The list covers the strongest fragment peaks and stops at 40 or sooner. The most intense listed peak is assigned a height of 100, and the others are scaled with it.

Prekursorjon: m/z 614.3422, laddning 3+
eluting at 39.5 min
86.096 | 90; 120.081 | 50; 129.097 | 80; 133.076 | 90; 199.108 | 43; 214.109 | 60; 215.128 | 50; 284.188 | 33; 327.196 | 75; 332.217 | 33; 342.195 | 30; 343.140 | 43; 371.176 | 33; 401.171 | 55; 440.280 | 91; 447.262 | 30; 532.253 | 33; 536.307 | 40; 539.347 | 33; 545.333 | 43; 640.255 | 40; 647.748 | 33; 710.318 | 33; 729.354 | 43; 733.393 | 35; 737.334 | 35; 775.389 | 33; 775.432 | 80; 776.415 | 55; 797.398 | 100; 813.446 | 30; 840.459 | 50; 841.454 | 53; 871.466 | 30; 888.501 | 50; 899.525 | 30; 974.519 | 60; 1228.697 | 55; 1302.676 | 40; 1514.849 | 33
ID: [Carbamidomethyl]-VGILVWDLITEVNGKK (moderate)
Neutral mass: 1840.005 Da
Peak annotations:
86.096 | 90 = imm L/I; 120.081 | 50 = unknown; 129.097 | 80 = a1; 133.076 | 90 = unknown; 199.108 | 43 = unknown; 214.109 | 60 = b2; 215.128 | 50 = y4-NH3++; 284.188 | 33 = int. GIL; 327.196 | 75 = b3; 332.217 | 33 = y3; 342.195 | 30 = int. DLI; 343.140 | 43 = unknown; 371.176 | 33 = unknown; 401.171 | 55 = int. VWD; 440.280 | 91 = b4; 447.262 | 30 = unknown; 532.253 | 33 = unknown; 536.307 | 40 = unknown; 539.347 | 33 = b5; 545.333 | 43 = y5; 640.255 | 40 = unknown; 647.748 | 33 = unknown; 710.318 | 33 = unknown; 729.354 | 43 = unknown; 733.393 | 35 = unknown; 737.334 | 35 = unknown; 775.389 | 33 = unknown; 775.432 | 80 = y7; 776.415 | 55 = unknown; 797.398 | 100 = unknown; 813.446 | 30 = unknown; 840.459 | 50 = b7; 841.454 | 53 = b7 13C; 871.466 | 30 = y8-NH3; 888.501 | 50 = y8; 899.525 | 30 = unknown; 974.519 | 60 = unknown; 1228.697 | 55 = unknown; 1302.676 | 40 = y11; 1514.849 | 33 = y13

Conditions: Sample details: organism: Helicobacter pylori. Proteins were cut into peptides with trypsin.